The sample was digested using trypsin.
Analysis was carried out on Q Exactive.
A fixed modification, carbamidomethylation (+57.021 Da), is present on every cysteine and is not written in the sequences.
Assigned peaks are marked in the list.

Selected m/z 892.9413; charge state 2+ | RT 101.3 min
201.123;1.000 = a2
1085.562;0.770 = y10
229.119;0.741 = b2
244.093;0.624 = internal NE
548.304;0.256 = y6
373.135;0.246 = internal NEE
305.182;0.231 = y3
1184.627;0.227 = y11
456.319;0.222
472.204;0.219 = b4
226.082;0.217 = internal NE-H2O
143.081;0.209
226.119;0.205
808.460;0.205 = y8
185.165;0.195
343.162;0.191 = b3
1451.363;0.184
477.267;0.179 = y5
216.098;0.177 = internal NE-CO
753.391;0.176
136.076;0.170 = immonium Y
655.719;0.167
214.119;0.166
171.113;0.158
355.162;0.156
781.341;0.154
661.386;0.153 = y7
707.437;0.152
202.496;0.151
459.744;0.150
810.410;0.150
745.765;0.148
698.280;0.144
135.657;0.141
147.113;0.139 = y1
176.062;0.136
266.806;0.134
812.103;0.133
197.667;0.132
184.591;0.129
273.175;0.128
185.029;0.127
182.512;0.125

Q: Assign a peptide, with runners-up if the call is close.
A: {"DINEEVYNFLATASAK": "99%"}

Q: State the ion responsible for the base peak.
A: Peak m/z 201.123 -> a2: the first 2 residues (DI), charge 1+, minus CO.

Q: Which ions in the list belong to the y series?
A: y1, y3, y5, y6, y7, y8, y10 and y11.

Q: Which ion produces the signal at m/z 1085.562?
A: m/z 1085.562, ion y10, the last 10 residues (YNFLATASAK), charge 1+.

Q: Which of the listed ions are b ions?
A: b2, b3 and b4.